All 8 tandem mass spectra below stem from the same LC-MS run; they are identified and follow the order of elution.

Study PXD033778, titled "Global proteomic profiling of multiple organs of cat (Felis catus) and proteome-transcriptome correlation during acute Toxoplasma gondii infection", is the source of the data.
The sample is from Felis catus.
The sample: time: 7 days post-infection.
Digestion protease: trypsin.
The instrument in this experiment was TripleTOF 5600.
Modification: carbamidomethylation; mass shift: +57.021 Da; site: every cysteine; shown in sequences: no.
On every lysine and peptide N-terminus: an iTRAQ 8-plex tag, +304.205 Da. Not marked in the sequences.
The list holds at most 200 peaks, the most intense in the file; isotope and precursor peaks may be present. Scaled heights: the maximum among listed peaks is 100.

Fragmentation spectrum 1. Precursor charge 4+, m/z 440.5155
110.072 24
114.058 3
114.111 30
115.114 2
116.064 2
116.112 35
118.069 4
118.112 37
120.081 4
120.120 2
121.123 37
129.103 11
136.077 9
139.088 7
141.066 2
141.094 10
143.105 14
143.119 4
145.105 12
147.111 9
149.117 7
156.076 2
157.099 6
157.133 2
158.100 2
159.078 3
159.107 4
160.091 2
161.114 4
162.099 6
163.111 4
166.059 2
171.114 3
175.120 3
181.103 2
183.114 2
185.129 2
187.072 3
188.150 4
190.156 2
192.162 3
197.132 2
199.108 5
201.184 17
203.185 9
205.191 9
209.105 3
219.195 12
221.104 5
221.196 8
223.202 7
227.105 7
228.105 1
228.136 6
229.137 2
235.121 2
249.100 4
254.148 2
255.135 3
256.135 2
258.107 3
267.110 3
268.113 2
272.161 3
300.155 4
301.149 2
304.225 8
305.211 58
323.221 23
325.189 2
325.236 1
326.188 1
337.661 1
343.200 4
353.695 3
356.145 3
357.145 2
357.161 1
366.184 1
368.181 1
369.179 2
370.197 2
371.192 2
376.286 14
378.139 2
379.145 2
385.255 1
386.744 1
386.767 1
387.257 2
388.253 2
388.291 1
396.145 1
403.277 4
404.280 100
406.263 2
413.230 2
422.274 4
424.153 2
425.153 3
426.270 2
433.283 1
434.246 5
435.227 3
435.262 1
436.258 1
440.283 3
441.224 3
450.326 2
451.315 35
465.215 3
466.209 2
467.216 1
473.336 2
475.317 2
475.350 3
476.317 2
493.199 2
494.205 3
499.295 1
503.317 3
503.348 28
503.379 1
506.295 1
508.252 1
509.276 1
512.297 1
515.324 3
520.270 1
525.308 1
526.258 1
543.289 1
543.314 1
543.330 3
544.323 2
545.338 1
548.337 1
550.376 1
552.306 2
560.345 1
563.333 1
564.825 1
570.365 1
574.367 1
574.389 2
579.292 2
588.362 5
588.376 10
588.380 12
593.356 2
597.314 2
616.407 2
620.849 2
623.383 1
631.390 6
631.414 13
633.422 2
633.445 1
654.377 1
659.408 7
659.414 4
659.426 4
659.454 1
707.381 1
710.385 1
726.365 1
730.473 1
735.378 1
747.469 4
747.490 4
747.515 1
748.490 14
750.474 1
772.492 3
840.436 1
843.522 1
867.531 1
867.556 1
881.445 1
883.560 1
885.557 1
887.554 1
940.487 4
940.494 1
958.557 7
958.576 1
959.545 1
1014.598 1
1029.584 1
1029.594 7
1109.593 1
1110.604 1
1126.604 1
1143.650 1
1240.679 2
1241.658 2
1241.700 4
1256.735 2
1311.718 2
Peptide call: THYYAVAVVK
Assignment confidence: 0.90
Formula: C69[13C]14H131N19[15N]2O20
Monoisotopic mass: 1758.0290 Da
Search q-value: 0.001
Peak assignments:
- y1+, 451.32
- y3++, 325.24
- b1+, 406.26
- b2+, 543.33
- b2++, 272.16
- b3++, 353.70
- b4++, 435.23
- b5+, 940.49
- b6++, 520.27
- b7+, 1110.60
- b2-H2O+, 525.31
- a2+, 515.32
- p-NH3++++, 436.26
- H immonium, 110.07
- Y immonium, 136.08
- cleaved tag, 305.21
- reporter ion, 114.11
- reporter ion, 115.11
- reporter ion, 116.11
- reporter ion, 118.11
- reporter ion, 120.12
- reporter ion, 121.12

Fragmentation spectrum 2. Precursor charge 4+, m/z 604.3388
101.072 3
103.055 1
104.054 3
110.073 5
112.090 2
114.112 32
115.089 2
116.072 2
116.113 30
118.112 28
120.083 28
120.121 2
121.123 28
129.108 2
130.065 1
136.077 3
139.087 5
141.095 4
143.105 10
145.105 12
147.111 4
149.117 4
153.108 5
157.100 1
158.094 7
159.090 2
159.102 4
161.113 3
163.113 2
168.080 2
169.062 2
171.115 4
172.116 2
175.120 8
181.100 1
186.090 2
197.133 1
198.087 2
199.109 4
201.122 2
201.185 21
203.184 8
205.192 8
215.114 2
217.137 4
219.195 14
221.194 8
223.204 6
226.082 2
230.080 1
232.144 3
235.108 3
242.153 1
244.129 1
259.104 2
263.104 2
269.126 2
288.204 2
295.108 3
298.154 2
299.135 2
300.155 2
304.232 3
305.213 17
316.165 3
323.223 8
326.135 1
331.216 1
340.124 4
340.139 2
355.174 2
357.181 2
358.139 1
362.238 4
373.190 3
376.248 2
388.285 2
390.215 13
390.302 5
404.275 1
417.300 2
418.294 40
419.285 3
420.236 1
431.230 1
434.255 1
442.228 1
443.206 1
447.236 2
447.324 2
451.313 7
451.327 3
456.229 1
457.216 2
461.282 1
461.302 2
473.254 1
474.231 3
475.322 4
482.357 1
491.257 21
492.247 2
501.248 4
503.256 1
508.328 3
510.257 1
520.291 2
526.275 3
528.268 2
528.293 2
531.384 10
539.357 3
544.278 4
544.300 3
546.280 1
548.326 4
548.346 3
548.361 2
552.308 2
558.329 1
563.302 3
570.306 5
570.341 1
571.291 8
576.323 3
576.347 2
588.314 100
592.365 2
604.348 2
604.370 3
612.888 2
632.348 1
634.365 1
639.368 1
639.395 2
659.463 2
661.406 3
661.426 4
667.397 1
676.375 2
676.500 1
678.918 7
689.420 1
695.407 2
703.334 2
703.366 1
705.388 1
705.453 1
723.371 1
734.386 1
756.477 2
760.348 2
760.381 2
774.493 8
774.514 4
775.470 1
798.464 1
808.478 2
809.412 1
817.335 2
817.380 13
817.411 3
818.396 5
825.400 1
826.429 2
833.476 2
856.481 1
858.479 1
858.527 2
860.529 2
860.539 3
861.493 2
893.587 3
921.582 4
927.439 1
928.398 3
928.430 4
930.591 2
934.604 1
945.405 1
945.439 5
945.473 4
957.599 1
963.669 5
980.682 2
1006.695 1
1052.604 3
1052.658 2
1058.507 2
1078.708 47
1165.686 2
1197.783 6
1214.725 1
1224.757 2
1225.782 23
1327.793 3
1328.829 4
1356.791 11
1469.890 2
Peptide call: IIKDFMIQGGDPTGTGR
Assignment confidence: 0.99
Formula: C92[13C]14H176N28[15N]2O31S
Monoisotopic mass: 2413.3249 Da
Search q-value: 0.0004
Protein's organism: Felis catus
Peak assignments:
- y1+, 175.12
- y2+, 232.14
- y4+, 390.22
- y5+, 491.26
- y6+, 588.31
- y7+, 703.33
- y8+, 760.35
- y9+, 817.38
- y10+, 945.44
- y11+, 1058.51
- b1+, 418.29
- b2+, 531.38
- b3+, 963.67
- b4+, 1078.71
- b5+, 1225.78
- b6+, 1356.79
- b6++, 678.92
- b7+, 1469.89
- y1-NH3+, 158.09
- y2-NH3+, 215.11
- y3-NH3+, 316.17
- y4-NH3+, 373.19
- y5-H2O+, 473.25
- y5-NH3+, 474.23
- y6-H2O+, 570.31
- y6-NH3+, 571.29
- y10-H2O+, 927.44
- y10-NH3+, 928.40
- a1+, 390.30
- a5+, 1197.78
- a6+, 1328.83
- int PT-CO, 171.12
- int PT, 199.11
- int DF-CO, 235.11
- int DF, 263.10
- int KDF, 695.41
- Q immonium, 101.07
- M immonium, 104.05
- cleaved tag, 305.21
- reporter ion, 114.11
- reporter ion, 116.11
- reporter ion, 118.11
- reporter ion, 120.12

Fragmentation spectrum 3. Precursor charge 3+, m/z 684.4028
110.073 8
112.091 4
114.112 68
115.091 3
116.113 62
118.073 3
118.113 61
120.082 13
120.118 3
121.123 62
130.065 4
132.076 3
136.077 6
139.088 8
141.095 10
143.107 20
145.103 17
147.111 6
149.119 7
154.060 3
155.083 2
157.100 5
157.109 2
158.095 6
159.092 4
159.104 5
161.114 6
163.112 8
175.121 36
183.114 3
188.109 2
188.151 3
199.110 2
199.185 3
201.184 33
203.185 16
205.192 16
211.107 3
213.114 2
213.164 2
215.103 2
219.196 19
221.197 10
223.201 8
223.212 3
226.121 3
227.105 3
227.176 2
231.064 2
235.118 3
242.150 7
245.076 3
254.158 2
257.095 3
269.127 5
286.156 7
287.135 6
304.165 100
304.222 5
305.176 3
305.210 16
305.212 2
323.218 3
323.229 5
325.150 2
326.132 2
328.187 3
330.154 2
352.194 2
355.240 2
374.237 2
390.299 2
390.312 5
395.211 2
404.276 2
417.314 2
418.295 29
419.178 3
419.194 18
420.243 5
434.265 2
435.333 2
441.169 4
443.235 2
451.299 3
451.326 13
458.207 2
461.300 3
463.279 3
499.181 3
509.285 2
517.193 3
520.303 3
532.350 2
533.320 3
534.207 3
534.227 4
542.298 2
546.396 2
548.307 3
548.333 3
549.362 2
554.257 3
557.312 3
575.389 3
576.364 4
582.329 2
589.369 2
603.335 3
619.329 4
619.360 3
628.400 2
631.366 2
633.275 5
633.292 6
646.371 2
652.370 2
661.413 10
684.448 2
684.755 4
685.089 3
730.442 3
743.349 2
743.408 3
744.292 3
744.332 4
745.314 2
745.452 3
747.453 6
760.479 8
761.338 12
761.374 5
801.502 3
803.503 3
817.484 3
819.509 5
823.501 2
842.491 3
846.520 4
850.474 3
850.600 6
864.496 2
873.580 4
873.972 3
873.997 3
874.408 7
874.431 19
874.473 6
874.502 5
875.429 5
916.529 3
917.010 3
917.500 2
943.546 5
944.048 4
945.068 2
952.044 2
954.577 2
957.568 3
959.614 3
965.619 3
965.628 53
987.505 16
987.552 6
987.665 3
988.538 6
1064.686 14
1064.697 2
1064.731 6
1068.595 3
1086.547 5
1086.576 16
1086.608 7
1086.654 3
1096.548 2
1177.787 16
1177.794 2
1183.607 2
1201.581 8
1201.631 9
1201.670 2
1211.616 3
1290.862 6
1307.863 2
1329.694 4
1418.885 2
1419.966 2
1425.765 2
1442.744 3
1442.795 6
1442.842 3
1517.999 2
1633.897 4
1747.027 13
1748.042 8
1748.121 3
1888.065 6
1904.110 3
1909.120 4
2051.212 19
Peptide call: LKDVLLQVDDER
Assignment confidence: 0.99
Formula: C76[13C]14H155N23[15N]2O28
Monoisotopic mass: 2050.1884 Da
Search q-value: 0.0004
Protein's organism: Felis catus
Peak assignments:
- y1+, 175.12
- y2+, 304.17
- y3+, 419.19
- y4+, 534.21
- y5+, 633.29
- y6+, 761.34
- y7+, 874.43
- y8+, 987.51
- y9+, 1086.58
- y10+, 1201.63
- y11+, 1633.90
- b1+, 418.30
- b2+, 850.60
- b3+, 965.63
- b4+, 1064.69
- b5+, 1177.79
- b6+, 1290.86
- b8+, 1518.00
- y1-H2O+, 157.11
- y1-NH3+, 158.10
- y2-H2O+, 286.16
- y2-NH3+, 287.14
- y4-NH3+, 517.19
- y6-NH3+, 744.33
- y10-H2O+, 1183.61
- a1+, 390.30
- p+, 2051.21
- int DV, 215.10
- int LL, 227.18
- int DD, 231.06
- int LQ, 242.15
- int DE, 245.08
- int DVL, 328.19
- int KD, 548.33
- cleaved tag, 305.21
- reporter ion, 114.11
- reporter ion, 116.11
- reporter ion, 118.11
- reporter ion, 120.12
- y7+ isotope, 875.43

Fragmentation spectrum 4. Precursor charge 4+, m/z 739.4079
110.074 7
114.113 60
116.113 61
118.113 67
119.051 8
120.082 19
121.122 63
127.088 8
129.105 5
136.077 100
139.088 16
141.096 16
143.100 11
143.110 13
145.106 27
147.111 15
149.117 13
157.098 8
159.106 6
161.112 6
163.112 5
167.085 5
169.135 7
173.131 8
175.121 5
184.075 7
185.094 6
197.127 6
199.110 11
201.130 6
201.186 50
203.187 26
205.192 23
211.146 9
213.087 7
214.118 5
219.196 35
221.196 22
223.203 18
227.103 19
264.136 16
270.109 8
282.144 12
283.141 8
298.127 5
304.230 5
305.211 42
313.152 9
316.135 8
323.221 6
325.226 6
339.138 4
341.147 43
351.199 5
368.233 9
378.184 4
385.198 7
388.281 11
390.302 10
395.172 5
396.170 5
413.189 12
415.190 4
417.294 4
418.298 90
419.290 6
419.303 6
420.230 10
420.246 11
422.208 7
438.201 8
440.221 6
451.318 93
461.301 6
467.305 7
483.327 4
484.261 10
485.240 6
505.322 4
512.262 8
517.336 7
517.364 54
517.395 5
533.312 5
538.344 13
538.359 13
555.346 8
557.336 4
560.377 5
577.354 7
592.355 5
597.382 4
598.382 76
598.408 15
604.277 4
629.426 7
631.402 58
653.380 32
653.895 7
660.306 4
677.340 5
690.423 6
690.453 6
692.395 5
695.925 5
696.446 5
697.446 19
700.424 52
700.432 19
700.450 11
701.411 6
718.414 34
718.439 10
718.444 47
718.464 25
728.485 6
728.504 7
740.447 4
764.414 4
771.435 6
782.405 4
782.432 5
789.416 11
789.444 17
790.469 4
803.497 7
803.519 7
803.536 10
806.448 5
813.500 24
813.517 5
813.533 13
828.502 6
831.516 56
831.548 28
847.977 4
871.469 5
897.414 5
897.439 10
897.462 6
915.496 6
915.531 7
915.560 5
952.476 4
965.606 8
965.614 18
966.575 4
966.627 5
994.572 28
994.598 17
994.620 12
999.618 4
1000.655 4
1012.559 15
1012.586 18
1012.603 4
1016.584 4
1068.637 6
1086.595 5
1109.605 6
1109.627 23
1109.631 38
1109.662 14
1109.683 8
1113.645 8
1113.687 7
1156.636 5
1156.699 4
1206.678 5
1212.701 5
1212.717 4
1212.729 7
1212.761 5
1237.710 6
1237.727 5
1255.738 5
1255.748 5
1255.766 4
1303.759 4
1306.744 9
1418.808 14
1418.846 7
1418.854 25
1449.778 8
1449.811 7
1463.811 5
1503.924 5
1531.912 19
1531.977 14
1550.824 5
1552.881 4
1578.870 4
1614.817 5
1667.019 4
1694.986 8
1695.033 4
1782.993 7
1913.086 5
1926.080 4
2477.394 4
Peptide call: DLKPENLLYYSLDEDSK
Assignment confidence: 0.99
Formula: C112[13C]21H212N29[15N]3O42
Monoisotopic mass: 2953.6052 Da
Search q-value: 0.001
Protein's organism: Felis catus
Peak assignments:
- y1+, 451.32
- y2+, 538.34
- y3+, 653.38
- y4+, 782.41
- y5+, 897.44
- b1+, 420.25
- b2+, 533.31
- b3+, 965.61
- b7+, 1418.85
- b8+, 1531.91
- b9+, 1694.99
- y4-H2O+, 764.41
- y5-H2O++, 440.22
- b7-NH3++, 701.41
- a2+, 505.32
- a8+, 1503.92
- Y immonium, 136.08
- cleaved tag, 305.21
- reporter ion, 114.11
- reporter ion, 116.11
- reporter ion, 118.11
- reporter ion, 121.12

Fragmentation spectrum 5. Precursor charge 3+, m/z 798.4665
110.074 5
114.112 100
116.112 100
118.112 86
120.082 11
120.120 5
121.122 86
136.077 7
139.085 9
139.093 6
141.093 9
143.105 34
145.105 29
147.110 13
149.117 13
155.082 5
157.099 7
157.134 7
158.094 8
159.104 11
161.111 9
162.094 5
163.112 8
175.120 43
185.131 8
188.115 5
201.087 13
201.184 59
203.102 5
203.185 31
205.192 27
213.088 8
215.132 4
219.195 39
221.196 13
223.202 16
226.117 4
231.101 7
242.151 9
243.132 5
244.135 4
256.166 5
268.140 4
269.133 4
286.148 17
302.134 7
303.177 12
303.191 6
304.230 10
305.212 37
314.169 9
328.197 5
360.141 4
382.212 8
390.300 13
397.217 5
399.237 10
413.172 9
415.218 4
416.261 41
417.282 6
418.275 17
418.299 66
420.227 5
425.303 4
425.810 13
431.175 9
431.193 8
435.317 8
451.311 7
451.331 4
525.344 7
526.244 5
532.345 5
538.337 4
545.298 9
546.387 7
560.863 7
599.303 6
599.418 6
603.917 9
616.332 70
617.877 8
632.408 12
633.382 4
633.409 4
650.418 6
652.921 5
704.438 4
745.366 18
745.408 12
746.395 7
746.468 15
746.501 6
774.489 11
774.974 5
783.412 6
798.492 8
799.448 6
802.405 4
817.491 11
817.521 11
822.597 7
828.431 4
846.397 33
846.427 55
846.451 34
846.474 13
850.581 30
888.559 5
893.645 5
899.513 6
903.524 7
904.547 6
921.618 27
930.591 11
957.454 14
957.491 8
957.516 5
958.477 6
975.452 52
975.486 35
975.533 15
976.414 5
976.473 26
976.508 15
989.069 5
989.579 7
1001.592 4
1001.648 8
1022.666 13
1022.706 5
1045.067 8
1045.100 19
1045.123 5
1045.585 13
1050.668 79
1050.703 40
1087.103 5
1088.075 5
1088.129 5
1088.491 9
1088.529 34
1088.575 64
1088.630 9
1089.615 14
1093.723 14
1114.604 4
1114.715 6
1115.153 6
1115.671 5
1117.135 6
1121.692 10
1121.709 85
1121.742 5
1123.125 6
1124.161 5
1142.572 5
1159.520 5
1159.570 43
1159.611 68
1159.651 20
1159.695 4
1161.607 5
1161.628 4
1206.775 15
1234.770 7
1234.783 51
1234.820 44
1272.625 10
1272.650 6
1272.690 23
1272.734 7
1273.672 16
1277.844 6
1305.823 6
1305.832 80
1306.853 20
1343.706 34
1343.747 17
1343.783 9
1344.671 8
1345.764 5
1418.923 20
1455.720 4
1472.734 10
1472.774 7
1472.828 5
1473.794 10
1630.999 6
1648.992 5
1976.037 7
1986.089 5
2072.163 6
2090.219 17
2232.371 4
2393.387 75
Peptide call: LKAEALAIETEAELQR
Assignment confidence: 0.99
Formula: C91[13C]14H181N27[15N]2O33
Monoisotopic mass: 2392.3787 Da
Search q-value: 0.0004
Peak assignments:
- y1+, 175.12
- y2+, 303.18
- y3+, 416.26
- y4+, 545.30
- y5+, 616.33
- y7+, 846.43
- y8+, 975.49
- y9+, 1088.58
- y10+, 1159.61
- y11+, 1272.69
- y12+, 1343.71
- y13+, 1472.73
- b1+, 418.30
- b2+, 850.58
- b2++, 425.81
- b3+, 921.62
- b4+, 1050.67
- b5+, 1121.71
- b6+, 1234.78
- b7+, 1305.83
- b8+, 1418.92
- b9++, 774.49
- b10+, 1648.99
- y1-NH3+, 158.09
- y2-NH3+, 286.15
- y3-NH3+, 399.24
- y5-NH3+, 599.30
- y7-H2O+, 828.43
- y8-H2O+, 957.45
- y10-NH3+, 1142.57
- y13-NH3+, 1455.72
- b2-NH3++, 417.28
- b10-H2O+, 1631.00
- a1+, 390.30
- a2+, 822.60
- a3+, 893.65
- a5+, 1093.72
- a7+, 1277.84
- p+, 2393.39
- int AE, 201.09
- int LQ, 242.15
- int IE, 243.13
- int ALA, 256.17
- int TEA, 302.13
- int EAL, 314.17
- int ETE, 360.14
- int AIET, 415.22
- int ETEA, 431.18
- int KAE, 633.38
- cleaved tag, 305.21
- reporter ion, 114.11
- reporter ion, 116.11
- reporter ion, 118.11
- reporter ion, 120.12
- reporter ion, 121.12

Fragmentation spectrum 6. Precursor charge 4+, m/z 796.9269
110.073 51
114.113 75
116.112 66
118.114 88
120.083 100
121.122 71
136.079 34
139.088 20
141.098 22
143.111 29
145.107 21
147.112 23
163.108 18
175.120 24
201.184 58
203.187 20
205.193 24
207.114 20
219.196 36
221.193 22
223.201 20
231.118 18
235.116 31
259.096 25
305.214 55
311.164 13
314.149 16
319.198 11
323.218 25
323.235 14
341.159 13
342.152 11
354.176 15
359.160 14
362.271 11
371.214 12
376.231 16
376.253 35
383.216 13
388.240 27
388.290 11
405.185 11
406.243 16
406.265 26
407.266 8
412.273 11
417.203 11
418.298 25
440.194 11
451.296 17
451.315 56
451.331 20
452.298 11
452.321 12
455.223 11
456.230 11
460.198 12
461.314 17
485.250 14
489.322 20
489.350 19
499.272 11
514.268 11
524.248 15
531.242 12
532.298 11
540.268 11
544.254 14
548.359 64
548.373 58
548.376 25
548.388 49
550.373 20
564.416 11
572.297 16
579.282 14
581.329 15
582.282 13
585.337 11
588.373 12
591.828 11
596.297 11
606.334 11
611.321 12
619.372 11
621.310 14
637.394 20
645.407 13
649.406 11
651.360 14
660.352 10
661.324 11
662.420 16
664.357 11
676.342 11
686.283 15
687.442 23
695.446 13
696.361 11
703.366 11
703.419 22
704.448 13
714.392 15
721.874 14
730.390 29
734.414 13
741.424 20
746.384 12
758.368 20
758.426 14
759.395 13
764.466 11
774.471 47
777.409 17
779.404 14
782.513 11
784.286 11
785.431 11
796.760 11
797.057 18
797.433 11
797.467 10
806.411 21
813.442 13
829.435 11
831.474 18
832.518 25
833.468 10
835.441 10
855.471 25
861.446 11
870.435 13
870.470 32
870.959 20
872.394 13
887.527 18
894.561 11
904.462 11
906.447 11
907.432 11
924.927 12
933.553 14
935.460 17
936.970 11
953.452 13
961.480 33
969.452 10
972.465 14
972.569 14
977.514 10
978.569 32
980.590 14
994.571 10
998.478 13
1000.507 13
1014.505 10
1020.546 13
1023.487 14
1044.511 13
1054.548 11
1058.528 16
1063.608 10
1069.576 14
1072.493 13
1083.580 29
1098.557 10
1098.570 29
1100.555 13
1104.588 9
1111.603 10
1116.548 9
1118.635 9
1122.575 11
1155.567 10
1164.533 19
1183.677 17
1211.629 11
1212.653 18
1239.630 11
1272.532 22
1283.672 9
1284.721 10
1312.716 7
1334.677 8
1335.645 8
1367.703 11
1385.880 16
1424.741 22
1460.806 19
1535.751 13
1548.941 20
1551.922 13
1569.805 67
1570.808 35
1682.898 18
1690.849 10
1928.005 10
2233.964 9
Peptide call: TPGTWNHITEQIGMFSFTGLNPK
Assignment confidence: 0.90
Formula: C131[13C]14H222N36[15N]2O40S
Monoisotopic mass: 3183.6637 Da
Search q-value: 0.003
Protein's organism: Felis catus
Peak assignments:
- y1+, 451.32
- y2+, 548.37
- y3+, 662.42
- y5+, 832.52
- y6+, 933.55
- b1+, 406.27
- b7+, 1098.57
- b8++, 606.33
- b9+, 1312.72
- b11+, 1569.81
- b12+, 1682.90
- b13++, 870.47
- b22++, 1367.70
- y7-NH3+, 1063.61
- y10-H2O++, 714.39
- b10-NH3+, 1424.74
- b13-H2O++, 861.45
- b15-H2O++, 1000.51
- b16-NH3++, 1044.51
- H immonium, 110.07
- cleaved tag, 305.21
- reporter ion, 114.11
- reporter ion, 116.11
- reporter ion, 118.11
- reporter ion, 121.12
- b1+ isotope, 407.27
- y1+ isotope, 452.32
- b11+ isotope, 1570.81

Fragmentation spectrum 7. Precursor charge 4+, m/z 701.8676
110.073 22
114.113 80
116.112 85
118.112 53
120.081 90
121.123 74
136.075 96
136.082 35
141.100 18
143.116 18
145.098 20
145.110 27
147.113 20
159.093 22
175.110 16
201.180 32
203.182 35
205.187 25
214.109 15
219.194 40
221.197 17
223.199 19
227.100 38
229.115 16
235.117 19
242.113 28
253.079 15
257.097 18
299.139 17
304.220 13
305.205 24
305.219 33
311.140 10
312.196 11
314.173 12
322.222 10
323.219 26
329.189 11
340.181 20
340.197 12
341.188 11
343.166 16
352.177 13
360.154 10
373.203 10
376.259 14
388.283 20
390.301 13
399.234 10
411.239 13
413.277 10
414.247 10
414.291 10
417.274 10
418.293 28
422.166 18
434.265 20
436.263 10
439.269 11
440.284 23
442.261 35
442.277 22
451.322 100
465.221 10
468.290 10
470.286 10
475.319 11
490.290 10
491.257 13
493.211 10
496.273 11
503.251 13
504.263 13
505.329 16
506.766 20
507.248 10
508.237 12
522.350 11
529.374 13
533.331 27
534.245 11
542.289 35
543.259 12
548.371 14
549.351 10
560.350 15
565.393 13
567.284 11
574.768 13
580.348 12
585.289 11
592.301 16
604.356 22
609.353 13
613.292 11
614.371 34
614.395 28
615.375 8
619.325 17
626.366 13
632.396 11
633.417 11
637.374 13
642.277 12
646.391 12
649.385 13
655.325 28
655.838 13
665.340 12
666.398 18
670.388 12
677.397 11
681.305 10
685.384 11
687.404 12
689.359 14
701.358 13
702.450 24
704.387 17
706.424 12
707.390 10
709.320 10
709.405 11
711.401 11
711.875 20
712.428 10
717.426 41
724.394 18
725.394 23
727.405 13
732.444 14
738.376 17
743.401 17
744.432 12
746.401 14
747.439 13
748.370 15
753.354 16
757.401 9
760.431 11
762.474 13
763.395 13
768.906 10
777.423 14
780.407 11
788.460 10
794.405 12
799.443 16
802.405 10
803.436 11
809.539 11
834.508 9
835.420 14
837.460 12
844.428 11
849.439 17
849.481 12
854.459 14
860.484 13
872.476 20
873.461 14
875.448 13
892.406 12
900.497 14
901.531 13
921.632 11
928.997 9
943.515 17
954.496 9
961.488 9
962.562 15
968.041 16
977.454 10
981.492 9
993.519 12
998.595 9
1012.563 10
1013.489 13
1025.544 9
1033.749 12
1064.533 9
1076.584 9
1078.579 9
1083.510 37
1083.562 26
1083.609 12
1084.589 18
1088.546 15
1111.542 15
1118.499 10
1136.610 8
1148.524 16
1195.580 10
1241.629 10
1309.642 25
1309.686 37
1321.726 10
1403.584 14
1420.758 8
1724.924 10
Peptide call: HPYFYAPELLYYAEEYK
Assignment confidence: 0.99
Formula: C123[13C]14H190N26[15N]2O35
Monoisotopic mass: 2803.4359 Da
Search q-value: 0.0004
Protein's organism: Felis catus
Peak assignments:
- y1+, 451.32
- y2+, 614.37
- y4+, 872.48
- y5+, 943.52
- b1+, 442.28
- b4+, 849.44
- b5++, 506.77
- b6+, 1083.56
- b6++, 542.29
- b8+, 1309.64
- b8++, 655.33
- b9++, 711.88
- y4-H2O+, 854.46
- y6-H2O+, 1088.55
- H immonium, 110.07
- Y immonium, 136.08
- reporter ion, 114.11
- reporter ion, 116.11
- reporter ion, 118.11
- y2+ isotope, 615.38

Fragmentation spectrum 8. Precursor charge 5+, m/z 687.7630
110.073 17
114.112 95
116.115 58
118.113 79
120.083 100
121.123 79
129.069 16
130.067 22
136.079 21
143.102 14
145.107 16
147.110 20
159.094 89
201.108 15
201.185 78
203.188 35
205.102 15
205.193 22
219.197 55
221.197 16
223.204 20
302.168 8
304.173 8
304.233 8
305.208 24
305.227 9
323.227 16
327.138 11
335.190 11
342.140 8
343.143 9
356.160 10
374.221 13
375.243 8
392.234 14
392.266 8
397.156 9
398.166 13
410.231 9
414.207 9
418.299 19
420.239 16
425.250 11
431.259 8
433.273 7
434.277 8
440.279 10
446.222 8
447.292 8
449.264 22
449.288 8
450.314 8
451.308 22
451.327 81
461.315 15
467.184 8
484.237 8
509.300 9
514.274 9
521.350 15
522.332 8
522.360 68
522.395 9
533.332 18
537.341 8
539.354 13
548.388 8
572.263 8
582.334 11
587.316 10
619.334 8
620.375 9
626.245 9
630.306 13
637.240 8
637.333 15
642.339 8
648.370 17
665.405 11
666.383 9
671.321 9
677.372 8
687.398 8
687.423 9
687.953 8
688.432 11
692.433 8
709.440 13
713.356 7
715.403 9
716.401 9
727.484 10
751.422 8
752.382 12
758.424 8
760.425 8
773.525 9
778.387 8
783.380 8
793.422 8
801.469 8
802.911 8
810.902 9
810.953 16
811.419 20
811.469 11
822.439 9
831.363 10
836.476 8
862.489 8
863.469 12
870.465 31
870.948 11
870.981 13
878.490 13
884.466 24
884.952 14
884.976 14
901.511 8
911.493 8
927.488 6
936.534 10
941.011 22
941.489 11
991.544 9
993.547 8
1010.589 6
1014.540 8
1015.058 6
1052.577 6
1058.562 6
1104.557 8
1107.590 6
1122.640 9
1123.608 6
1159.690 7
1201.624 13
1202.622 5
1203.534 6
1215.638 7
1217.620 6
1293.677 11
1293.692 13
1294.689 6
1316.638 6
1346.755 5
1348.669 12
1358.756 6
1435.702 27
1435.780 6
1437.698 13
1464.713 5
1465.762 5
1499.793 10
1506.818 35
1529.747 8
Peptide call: SGPFGQLFRPDNFIFGQTGAGNNWAK
Assignment confidence: 0.90
Formula: C144[13C]14H232N42[15N]2O42
Monoisotopic mass: 3433.7781 Da
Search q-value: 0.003
Protein's organism: Felis catus
Peak assignments:
- y1+, 451.33
- y2+, 522.36
- y5+, 936.53
- y6+, 993.55
- b2+, 449.26
- b6+, 878.49
- b7+, 991.54
- b11+, 1506.82
- b13++, 884.47
- b14++, 941.01
- b15++, 1014.54
- b2-H2O+, 431.26
- W immonium, 159.09
- reporter ion, 114.11
- reporter ion, 116.12
- reporter ion, 118.11